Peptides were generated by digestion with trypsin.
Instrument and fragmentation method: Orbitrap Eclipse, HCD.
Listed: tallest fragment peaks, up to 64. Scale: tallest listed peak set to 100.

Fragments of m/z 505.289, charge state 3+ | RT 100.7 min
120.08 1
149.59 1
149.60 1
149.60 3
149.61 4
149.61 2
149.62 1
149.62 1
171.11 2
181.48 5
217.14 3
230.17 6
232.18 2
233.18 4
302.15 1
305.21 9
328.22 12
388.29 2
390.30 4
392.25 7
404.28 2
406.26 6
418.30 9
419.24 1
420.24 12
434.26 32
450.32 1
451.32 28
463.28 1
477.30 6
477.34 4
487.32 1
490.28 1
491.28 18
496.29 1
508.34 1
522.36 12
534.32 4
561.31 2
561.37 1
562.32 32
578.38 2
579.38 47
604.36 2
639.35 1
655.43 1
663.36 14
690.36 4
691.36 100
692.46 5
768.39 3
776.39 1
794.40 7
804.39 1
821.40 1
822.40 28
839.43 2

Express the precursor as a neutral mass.
Multiplying (m/z − 1.00728) by 3 gives a neutral mass of 1512.845 Da.

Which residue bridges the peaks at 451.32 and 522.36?
Subtraction gives 71.04, which matches the residue mass of alanine (A) (71.04).

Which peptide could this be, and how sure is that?
[TMTpro]-DAAEMLGAK[TMTpro]
Reliability: 0.99

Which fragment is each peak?
691.36,b4
579.38,y3
562.32,b3
822.40,b5
451.32,y1
491.28,b2
663.36,a4
420.24,b1
522.36,y2
305.21,whole tag
392.25,a1
794.40,a5
692.46,y4
534.32,a3
171.11,int LG
804.39,b5-H2O
463.28,a2
302.15,int MLG
561.37,y3-H2O

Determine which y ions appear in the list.
y1, y2, y3 and y4.